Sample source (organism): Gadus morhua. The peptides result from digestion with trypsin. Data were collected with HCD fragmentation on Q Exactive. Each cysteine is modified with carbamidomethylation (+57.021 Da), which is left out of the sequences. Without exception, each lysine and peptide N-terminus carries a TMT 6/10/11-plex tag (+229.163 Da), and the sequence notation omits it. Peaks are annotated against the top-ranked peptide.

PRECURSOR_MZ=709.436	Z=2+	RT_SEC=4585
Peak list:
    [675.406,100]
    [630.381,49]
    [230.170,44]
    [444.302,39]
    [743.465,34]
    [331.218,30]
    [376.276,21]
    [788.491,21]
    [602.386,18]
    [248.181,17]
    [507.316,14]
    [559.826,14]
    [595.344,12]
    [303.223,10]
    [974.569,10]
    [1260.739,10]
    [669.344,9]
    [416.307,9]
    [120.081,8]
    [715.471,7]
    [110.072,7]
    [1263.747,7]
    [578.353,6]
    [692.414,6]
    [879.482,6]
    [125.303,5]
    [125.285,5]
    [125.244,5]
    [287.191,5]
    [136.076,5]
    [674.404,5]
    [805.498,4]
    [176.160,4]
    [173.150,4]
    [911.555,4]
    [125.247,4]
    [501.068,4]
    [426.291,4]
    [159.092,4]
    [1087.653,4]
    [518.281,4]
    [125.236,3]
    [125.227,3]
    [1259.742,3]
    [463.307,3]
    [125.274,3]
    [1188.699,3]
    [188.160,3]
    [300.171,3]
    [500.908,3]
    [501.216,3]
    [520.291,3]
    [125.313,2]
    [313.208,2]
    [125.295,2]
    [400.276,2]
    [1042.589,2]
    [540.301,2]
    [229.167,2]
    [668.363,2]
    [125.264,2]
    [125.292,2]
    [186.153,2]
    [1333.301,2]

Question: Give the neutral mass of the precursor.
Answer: Mass (neutral) 1416.857 Da, computed as (m/z − 1.00728) × 2.

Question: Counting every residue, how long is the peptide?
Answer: A total of 8 residues.

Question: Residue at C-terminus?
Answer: K, that is, lysine.

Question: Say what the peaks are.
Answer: y(1) at 376.276; y(2) at 507.316; y(3) at 578.353; y(4) at 675.406; y(5) at 788.491; y(6) at 974.569; y(7) at 1087.653; b(1) at 331.218; b(2) at 444.302; b(3) at 630.381; b(4) at 743.465; b(6) at 911.555; b(7) at 1042.589; b(2)-H2O at 426.291; a(1) at 303.223; a(2) at 416.307; a(3) at 602.386; a(4) at 715.471; LW internal at 300.171; imm(W) at 159.092; intact tag at 230.170

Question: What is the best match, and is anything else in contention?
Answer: TLWLPAMK
Confidence: very strong, 99%
Next best: none

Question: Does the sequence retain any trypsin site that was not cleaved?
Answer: No, none.

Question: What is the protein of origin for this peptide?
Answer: AP complex subunit beta (A0A8C5FAH8), residues 750 to 757; the same sequence is also encoded elsewhere (other genes: 8).